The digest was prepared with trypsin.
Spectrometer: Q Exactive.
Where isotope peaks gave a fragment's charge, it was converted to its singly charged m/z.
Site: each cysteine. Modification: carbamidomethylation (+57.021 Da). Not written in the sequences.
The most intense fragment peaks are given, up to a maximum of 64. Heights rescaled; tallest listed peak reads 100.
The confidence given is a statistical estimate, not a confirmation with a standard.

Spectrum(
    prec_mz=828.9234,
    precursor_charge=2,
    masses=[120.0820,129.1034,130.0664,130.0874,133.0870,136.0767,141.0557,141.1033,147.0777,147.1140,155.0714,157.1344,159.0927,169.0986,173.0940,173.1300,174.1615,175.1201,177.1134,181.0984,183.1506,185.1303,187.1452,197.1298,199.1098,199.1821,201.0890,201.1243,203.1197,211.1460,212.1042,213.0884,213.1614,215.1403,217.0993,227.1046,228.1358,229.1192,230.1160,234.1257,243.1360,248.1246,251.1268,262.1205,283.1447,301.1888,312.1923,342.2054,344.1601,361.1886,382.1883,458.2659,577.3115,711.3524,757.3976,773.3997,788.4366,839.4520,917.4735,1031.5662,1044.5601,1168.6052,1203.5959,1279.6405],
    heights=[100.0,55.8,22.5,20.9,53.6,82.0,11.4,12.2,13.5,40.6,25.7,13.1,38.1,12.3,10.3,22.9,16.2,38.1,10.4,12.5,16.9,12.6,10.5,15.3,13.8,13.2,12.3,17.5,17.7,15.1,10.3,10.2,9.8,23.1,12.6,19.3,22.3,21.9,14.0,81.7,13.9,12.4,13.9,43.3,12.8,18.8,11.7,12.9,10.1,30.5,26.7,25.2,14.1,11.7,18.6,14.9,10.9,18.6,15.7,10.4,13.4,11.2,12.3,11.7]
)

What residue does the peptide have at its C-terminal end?
Glutamine, i.e. Q.

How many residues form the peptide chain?
The peptide has 14 residues.

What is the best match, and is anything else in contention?
NFVQTDLPFHPLTQ
Conf.: secure
Other contenders: none close

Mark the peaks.
y1+ (147.0777) | y2+ (248.1246) | y4+ (458.2659) | y7+ (839.4520) | y10+ (1168.6052) | b2+ (262.1205) | b3+ (361.1886) | y2-H2O+ (230.1160) | y5-H2O+ (577.3115) | y11-NH3+ (1279.6405) | b3-NH3+ (344.1601) | a2+ (234.1257) | internal-PLT (312.1923) | internal-PFH (382.1883) | Imm-F (120.0820)

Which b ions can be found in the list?
b2 and b3.

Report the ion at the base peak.
The peak at m/z 120.0820 belongs to Imm-F, i.e. the immonium ion of phenylalanine.

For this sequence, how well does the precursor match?
+0.9 ppm, based on a calculated m/z of 828.9227.